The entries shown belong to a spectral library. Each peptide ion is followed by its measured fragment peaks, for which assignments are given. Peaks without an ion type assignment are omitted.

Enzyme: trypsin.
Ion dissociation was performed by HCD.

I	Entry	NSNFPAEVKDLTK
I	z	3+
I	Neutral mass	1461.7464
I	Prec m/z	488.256
m/z 500.787 (100) y9(2+)
m/z 120.081 (60) immonium F
m/z 1000.567 (58) y9
m/z 202.082 (46) b2
m/z 129.102 (40) y1-H2O
m/z 147.113 (38) y1
m/z 903.514 (34) y8
m/z 832.479 (29) y7
m/z 130.087 (26) y1-NH3
m/z 604.367 (26) y5
m/z 174.087 (25) a2
m/z 574.322 (23) y10(2+)
m/z 452.263 (22) y8(2+)
m/z 703.437 (22) y6
m/z 298.140 (20) PAE internal
m/z 476.270 (20) y4
m/z 248.160 (16) y2
m/z 361.245 (13) y3
m/z 397.208 (11) PAEV internal
m/z 185.056 (10) b2-NH3
m/z 352.221 (9) y6(2+)
m/z 640.329 (8) PAEVKD internal
m/z 491.782 (8) y9-H2O(2+)
m/z 102.055 (4) immonium E
m/z 685.422 (4) y6-H2O
END
Assignment confidence: 99%